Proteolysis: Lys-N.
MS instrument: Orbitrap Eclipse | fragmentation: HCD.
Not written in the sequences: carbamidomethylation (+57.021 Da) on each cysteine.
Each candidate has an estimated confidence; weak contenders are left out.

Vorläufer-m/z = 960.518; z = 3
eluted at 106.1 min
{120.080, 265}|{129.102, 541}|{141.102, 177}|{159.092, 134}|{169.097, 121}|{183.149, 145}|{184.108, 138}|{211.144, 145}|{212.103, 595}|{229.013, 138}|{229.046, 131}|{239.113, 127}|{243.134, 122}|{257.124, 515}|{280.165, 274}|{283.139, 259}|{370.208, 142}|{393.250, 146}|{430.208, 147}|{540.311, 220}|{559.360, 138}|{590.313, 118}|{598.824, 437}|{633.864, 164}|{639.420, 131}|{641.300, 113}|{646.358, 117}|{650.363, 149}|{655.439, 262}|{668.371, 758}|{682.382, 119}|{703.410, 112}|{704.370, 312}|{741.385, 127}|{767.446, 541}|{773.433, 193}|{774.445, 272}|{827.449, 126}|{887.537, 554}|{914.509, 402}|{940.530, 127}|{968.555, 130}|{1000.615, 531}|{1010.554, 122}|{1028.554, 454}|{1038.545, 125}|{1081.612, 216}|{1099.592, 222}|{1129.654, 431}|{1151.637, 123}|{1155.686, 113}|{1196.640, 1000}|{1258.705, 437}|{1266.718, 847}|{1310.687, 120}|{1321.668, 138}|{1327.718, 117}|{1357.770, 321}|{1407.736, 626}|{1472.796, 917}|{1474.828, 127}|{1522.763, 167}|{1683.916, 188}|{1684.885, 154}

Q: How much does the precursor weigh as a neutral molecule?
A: Computed: 2878.532 Da. Method: (m/z − 1.00728) × 3.

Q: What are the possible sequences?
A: KIIGFGSALLEEVDPNPANFVGAGIIHT
Confidence: 99%

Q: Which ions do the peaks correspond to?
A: y2 +HT at 257.124; y3 +I at 370.208; y5 +GI at 540.311; y7 +GA at 668.371; y8 +V at 767.446; y9 +F at 914.509; y10 +N at 1028.554; y11 +A at 1099.592; y12 +P at 1196.640; y12++ at 598.824; y13 +N at 1310.687; y14 +P at 1407.736; y14++ at 704.370; y15 +D at 1522.763; b5 at 559.360; b7 +GS at 703.410; b8 +A at 774.445; b9 +L at 887.537; b10 +L at 1000.615; b11 +E at 1129.654; b12 +E at 1258.705; b13 +V at 1357.770; b14 +D at 1472.796; b16 +PN at 1683.916; y2-H2O at 239.113; y7-H2O at 650.363; y10-H2O at 1010.554; y12-NH3++ at 590.313; int(PA-CO) at 141.102; int(PA) at 169.097; int(PN-CO) at 184.108; int(PN) at 212.103; int(LE) at 243.134; int(NPA) at 283.139; int(PANF) at 430.208; int(PNPANF) at 641.300; immonium F at 120.080

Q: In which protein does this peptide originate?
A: AP-2 complex subunit alpha-2 (AP2A2, O94973), residues 869 to 896.

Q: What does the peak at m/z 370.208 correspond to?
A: mz=370.208; ion=y3; description=the last 3 residues (IHT), charge 1+